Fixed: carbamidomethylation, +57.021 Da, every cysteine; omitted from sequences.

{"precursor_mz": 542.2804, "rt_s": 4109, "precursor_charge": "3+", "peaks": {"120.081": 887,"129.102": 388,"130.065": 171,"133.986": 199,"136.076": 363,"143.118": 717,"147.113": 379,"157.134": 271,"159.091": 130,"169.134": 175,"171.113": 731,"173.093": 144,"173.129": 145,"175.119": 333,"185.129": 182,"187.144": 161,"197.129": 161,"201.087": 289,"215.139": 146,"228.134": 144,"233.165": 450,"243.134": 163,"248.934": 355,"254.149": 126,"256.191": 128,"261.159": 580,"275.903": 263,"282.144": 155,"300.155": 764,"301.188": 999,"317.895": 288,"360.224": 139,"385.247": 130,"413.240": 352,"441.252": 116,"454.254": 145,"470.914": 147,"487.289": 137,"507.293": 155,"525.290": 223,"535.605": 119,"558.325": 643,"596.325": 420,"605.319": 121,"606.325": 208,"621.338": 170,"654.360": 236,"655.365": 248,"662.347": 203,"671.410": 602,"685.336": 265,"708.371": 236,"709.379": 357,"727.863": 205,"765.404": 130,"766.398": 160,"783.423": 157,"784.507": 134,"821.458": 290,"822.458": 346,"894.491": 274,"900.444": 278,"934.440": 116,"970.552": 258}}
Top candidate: AVMNDTVGQLAAAAHR (99%)
Monoisotopic mass: 1623.8151 Da
Precursor error: +2.6 ppm
Intensity explained: 19%
Bond coverage: 8 of 15
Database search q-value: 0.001
Source protein: Phosphotransferase (WBGene00117051, A0A2A6CM80)
Protein positions: 95-110
Species: Pristionchus pacificus
Neutral mass: 1623.819 Da
Order taken from the database: A1-V2, D5-V7, G8-L10, A13-H15
Fragment ions: 143.118 (a2); 171.113 (b2); 175.119 (y1); 454.254 (y4); 525.290 (y5); 596.325 (y6); 605.319 (y12²⁺); 662.347 (y13²⁺); 727.863 (y14²⁺); 894.491 (y9)

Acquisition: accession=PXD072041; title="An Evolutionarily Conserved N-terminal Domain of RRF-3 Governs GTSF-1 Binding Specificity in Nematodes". Organisms in this study: Caenorhabditis briggsae and Pristionchus pacificus. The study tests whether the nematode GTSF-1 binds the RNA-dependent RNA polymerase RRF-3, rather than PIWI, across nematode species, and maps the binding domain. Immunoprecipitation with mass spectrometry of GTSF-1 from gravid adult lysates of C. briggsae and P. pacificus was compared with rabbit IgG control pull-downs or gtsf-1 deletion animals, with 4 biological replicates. Experimental condition: material: whole animals (gravid adults); genotype: wild type; treatment: IgG control (rabbit IgG); time: adult; extract: immunoprecipitation. The peptides come from proteins digested with trypsin. Acquisition: HCD on Q Exactive Plus.